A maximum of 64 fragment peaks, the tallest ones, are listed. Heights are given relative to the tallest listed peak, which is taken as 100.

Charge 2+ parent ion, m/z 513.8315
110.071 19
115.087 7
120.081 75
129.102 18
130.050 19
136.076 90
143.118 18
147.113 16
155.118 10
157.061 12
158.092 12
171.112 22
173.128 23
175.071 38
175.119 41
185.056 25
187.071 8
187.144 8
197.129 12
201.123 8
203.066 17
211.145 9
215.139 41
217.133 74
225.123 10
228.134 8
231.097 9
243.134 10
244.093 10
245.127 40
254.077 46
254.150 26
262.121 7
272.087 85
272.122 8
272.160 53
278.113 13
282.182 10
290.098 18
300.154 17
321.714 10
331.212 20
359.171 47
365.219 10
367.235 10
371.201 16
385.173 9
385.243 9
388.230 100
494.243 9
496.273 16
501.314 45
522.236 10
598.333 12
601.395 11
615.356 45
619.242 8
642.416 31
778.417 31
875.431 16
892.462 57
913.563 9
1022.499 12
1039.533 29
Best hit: LGLTPLATIK - tentative, 40%
Neutral mass: 1025.648 Da
Fragment annotation: 147.113 -> y1, 642.416 -> y6, 321.714 -> y6++, 913.563 -> y9, 171.112 -> b2, 385.243 -> b4, 129.102 -> y1-H2O, 367.235 -> b4-H2O, 143.118 -> a2

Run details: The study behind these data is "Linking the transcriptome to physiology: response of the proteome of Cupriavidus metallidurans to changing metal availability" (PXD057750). Species sampled: Cupriavidus metallidurans CH34. Experimental condition: medium: Tris-buffered mineral salt medium with sodium gluconate. Proteins were cut into peptides with trypsin. Acquired on Orbitrap Exploris 480 with HCD.